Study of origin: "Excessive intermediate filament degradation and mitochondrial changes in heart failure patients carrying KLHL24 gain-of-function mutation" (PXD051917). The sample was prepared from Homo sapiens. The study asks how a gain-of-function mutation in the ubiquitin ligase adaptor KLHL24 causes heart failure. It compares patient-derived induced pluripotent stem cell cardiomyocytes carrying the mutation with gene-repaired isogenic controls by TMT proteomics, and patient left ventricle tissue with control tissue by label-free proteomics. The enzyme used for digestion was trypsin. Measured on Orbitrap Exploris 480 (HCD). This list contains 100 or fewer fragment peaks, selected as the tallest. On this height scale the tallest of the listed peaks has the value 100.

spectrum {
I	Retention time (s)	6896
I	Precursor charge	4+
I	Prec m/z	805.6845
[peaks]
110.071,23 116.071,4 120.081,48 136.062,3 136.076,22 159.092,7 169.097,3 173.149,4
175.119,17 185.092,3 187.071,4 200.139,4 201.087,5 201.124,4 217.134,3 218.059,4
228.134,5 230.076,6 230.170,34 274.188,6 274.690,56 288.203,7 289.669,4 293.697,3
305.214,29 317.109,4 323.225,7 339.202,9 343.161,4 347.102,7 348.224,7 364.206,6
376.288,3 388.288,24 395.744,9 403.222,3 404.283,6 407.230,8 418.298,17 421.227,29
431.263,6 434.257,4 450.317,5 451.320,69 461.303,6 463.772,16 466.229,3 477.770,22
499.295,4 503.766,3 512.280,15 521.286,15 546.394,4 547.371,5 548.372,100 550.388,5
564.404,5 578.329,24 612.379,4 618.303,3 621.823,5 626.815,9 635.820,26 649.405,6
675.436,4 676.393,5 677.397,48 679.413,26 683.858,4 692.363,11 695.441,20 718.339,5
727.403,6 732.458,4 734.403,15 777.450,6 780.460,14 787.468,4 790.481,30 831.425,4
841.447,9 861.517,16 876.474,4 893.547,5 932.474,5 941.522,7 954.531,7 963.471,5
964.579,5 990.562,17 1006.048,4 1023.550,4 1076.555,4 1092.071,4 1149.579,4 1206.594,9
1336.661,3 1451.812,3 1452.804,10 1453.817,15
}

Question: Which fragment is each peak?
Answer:
ion	m/z
y1	451.320
y2	548.372
y2^2	274.690
y3	695.441
y3^2	348.224
b1	418.298
b2	578.329
b3	677.397
b4	790.481
b5	861.517
b6	990.562
b9	1336.661
b11^2	941.522
b12^2	1006.048
b14^2	1092.071
b15^2	1149.579
b17^2	1206.594
a3	649.405
int(GE)	187.071
int(AE)	201.087
int(C[+57.0215]G)	218.059
int(GGI)	228.134
int(DGG)	230.076
int(DGGI)	343.161
int(EC[+57.0215]G)	347.102
int(LK[+304.2071])	546.394
int(ELK[+304.2071])	675.436
int(GELK[+304.2071])	732.458
int(K[+304.2071]EGD)	734.403
Imm-F	120.081
whole tag	305.214

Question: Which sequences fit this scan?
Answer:
1) [+304.2071]-LC[+57.0215]VIAEC[+57.0215]GELK[+304.2071]EGDDGGIFPK[+304.2071]: 99%

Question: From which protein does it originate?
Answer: Peptidyl-prolyl cis-trans isomerase D (PPID, Q08752), residues 175 to 195.

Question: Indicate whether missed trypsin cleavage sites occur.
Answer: Missed after K11; count 1.